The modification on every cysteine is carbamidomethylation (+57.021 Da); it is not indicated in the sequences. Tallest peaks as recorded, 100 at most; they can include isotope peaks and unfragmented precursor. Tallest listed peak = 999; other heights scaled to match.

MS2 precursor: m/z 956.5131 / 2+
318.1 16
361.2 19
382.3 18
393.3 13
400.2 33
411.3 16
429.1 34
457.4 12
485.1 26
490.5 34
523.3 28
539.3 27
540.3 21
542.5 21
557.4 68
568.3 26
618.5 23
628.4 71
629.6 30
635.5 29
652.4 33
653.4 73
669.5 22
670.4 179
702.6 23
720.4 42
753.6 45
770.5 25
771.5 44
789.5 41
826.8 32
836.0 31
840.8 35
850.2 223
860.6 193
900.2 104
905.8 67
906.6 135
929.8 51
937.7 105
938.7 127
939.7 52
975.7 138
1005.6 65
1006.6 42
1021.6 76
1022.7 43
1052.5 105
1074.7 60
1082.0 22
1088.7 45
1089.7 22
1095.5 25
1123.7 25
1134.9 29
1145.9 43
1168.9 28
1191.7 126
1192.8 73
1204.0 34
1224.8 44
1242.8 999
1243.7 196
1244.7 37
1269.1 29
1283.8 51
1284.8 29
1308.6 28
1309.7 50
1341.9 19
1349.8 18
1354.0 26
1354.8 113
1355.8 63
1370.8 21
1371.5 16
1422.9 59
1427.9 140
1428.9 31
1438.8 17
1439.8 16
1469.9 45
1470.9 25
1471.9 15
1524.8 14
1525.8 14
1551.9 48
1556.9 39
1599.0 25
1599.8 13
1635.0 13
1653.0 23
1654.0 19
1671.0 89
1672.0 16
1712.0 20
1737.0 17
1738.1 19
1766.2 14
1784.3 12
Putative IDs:
* IKNEGQPAVDAWLETLK 0.99
Modified residues: none | Error: +0.8 ppm | Bonds covered: 14 of 16 | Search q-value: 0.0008 | Order not shown by the fragments: T15-K17
Peak identities: 490.5 (y4), 542.5 (b5), 652.4 (b6-18), 653.4 (b6-17), 670.4 (b6), 771.5 (y6-18), 789.5 (y6), 836.0 (y15^2+), 860.6 (y7), 900.2 (y16^2+), 937.7 (b9), 975.7 (y8), 1052.5 (b10), 1074.7 (y9), 1123.7 (b11), 1145.9 (y10), 1224.8 (y11-18), 1242.8 (y11), 1243.7 (y11 isotope), 1309.7 (b12), 1370.8 (y12), 1422.9 (b13), 1427.9 (y13), 1428.9 (y13 isotope), 1551.9 (b14), 1556.9 (y14), 1671.0 (y15), 1672.0 (y15 isotope)

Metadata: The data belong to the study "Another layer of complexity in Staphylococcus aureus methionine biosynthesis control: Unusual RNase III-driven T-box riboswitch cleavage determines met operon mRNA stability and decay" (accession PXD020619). Material from Staphylococcus aureus subsp. aureus str. Newman was analysed. Conditions of this sample: strain: Newman; material: cells; medium: chemically defined medium without methionine; treatment: methionine addition after methionine deprivation; dose: 10 mM methionine. Enzyme used for proteolysis: trypsin. Fragment tolerance: 0.5 m/z.